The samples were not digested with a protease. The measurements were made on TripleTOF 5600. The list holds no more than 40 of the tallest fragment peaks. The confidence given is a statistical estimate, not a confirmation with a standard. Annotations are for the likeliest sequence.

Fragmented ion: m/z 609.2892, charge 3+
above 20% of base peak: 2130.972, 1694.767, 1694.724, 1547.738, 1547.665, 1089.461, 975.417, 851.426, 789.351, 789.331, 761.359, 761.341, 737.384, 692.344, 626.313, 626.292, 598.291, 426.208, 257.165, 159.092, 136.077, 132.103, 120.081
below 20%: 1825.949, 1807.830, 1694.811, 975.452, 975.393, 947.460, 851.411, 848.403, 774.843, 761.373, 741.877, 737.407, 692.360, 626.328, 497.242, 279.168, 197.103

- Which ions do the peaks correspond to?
  132.103 y1 +L | 279.168 y2 +F | 737.384 y6 | 851.426 y7 +N | 426.208 b4 | 497.242 b5 +A | 626.292 b6 +E | 789.351 b7 +Y | 975.417 b8 +W | 1089.461 b9 +N | 1547.665 b13 | 1694.767 b14 +F | 197.103 b2-NH3 | 598.291 a6 | 761.359 a7 | 120.081 imm. F | 136.077 imm. Y | 159.092 imm. W

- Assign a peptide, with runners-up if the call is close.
  GRPDAEYWNSQKDFL 0.99

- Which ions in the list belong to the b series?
  b4, b5, b6, b7, b8, b9, b13 and b14.